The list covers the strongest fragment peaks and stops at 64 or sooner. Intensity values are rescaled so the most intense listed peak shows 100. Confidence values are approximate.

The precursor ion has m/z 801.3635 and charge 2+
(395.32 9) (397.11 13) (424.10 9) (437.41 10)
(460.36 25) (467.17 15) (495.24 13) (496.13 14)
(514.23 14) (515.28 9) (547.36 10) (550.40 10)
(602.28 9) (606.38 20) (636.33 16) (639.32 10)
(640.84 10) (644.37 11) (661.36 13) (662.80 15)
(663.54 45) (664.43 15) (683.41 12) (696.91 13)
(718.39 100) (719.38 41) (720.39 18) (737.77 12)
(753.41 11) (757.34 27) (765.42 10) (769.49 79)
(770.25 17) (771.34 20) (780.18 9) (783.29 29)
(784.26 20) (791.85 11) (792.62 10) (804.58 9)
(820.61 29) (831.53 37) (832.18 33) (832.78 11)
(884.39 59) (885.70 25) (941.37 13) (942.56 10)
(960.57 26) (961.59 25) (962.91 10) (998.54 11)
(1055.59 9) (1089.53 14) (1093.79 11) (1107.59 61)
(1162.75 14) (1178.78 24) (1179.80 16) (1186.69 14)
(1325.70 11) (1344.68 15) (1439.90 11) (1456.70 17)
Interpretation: FEM(ox)AM(ox)ELGNSEAIK [firm, 99%]
Elemental formula: C67H108N16O25S2
Calculated mass: 1600.7113 Da
Neutral mass: 1600.712 Da
Residues the ladder does not order: F1-E2, E11-K14
Peaks accounted for: {"b3": 424.10, "y4": 460.36, "a4": 467.17, "b4": 495.24, "y5": 547.36, "y6-NH3": 644.37, "y6": 661.36, "y12(2+)": 663.54, "y7": 718.39, "y7 isotope": 719.38, "b6-H2O": 753.41, "b6": 771.34, "y8": 831.53, "b7": 884.39, "b8": 941.37, "y9": 960.57, "b9": 1055.59, "y10": 1107.59, "y11": 1178.78, "y11 isotope": 1179.80, "y12": 1325.70}

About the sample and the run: Proteins were subjected to digestion with trypsin. The technique used to fragment the peptides was CID. Fragment masses are of low resolution, good to about 0.5 m/z.